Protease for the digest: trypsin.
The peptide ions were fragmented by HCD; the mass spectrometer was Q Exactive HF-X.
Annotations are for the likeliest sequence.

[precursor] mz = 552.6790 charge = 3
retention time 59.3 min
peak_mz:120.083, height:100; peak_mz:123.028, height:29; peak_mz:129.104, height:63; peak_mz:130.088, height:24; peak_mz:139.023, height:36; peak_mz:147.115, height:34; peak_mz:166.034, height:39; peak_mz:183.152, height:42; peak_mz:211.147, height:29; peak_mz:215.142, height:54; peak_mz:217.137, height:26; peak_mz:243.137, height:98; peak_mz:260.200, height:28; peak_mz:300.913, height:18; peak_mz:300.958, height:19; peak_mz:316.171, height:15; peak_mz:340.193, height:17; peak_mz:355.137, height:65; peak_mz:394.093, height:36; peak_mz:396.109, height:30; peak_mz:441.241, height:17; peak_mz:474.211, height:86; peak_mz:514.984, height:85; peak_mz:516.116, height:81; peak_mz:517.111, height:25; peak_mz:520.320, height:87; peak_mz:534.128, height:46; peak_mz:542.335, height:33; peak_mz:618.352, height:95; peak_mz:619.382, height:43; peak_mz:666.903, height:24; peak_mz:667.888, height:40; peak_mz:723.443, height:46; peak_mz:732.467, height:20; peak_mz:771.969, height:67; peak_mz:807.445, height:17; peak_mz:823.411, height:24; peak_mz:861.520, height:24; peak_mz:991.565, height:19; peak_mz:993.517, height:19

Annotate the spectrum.
y1 147.115 | y2 260.200 | y4 520.320 | y7 861.520 | y11^2+ 666.903 | y12^2+ 723.443 | y13^2+ 771.969 | y13^3+ 514.984 | b2 211.147 | y1-H2O 129.104 | y1-NH3 130.088 | a2 183.152 | int PLE 340.193 | int PLET 441.241

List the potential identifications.
LPLETIKEIVPYLK
Assignment confidence: near certain, 99%
Runners-up: -